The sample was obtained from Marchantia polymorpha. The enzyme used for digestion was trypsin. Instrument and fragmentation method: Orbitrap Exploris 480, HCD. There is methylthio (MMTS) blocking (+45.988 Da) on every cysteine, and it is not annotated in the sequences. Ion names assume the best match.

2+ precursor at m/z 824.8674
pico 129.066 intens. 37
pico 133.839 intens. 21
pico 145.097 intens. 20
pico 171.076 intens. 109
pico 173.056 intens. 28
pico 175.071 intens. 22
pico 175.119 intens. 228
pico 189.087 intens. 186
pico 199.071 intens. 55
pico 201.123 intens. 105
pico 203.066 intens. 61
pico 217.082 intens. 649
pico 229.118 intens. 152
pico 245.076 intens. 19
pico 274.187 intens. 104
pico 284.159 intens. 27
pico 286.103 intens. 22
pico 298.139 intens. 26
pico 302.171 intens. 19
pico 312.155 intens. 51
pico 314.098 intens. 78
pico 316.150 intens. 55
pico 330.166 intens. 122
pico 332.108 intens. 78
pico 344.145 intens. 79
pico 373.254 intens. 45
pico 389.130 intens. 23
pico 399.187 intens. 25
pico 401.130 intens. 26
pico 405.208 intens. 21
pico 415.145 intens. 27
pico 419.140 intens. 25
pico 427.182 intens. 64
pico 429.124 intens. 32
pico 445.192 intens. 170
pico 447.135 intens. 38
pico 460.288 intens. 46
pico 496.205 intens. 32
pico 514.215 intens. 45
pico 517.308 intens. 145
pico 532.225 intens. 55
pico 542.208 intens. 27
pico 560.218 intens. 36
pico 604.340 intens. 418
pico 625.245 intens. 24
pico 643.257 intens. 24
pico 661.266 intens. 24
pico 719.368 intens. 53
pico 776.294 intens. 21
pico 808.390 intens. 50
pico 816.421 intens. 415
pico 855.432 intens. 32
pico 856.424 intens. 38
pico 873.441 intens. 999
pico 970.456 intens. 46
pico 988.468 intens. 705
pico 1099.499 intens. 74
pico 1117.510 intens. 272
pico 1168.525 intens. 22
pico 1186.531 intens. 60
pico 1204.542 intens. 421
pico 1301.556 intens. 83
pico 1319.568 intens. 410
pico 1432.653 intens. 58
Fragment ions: 175.119: y1 +R, 274.187: y2 +V, 373.254: y3 +V, 460.288: y4 +S, 517.308: y5 +G, 604.340: y6 +S, 719.368: y7 +D, 816.421: y8 +P, 873.441: y9 +G, 988.468: y10 +D, 1117.510: y11 +E, 1204.542: y12 +S, 1319.568: y13 +D, 1432.653: y14 +L, 217.082: b2 +TD, 330.166: b3 +L, 445.192: b4 +D, 532.225: b5 +S, 661.266: b6 +E, 776.294: b7 +D, 855.432: y9-H2O, 970.456: y10-H2O, 1099.499: y11-H2O, 1186.531: y12-H2O, 1301.556: y13-H2O, 199.071: b2-H2O, 312.155: b3-H2O, 427.182: b4-H2O, 514.215: b5-H2O, 643.257: b6-H2O, 189.087: a2, 302.171: a3, 173.056: int DG, 175.071: int DS-CO, 201.123: int DL-CO, 203.066: int DS, 229.118: int DL, 245.076: int ED, 298.139: int LDS-H2O, 314.098: int DSE-H2O, 316.150: int LDS, 332.108: int DSE, 344.145: int DLD, 389.130: int SEDG, 447.135: int DSED
Candidate: TDLDSEDGPDSGSVVR [0.99]
PTMs: none
Elemental formula: C65H105N19O31
Precursor mass error: -1.3 ppm
Explained intensity: 92%
Bonds covered: 14 of 15
Neutral mass: 1647.720 Da
Order not shown by the fragments: T1-D2